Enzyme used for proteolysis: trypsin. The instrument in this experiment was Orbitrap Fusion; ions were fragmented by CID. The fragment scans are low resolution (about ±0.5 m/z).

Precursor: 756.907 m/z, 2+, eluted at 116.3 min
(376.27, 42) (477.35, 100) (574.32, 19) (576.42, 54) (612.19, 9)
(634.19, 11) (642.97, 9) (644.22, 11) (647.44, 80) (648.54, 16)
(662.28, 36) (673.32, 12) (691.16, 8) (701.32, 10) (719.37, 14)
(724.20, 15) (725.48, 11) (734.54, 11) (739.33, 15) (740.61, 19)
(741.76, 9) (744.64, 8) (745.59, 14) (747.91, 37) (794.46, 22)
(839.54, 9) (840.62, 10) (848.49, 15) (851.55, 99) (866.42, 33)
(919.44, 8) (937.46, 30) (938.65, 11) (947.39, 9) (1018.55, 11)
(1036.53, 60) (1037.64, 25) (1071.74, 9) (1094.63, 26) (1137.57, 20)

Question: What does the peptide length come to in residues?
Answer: It has 12 residues.

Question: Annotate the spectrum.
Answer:
376.27: y_1
477.35: y_2
576.42: y_3
647.44: y_4
794.46: y_5
851.55: y_6
1037.64: y_7
1094.63: y_8
662.28: b_6
719.37: b_7
866.42: b_8
937.46: b_9
1036.53: b_10
1137.57: b_11
644.22: b_6-18
701.32: b_7-18
848.49: b_8-18
919.44: b_9-18
1018.55: b_10-18
747.91: p-18^2+
648.54: y_4 isotope
938.65: b_9 isotope

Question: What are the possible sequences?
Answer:
1. AFAEGWGFAVTK[TMT6plex] - 0.99

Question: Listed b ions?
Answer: b6, b7, b8, b9, b10 and b11.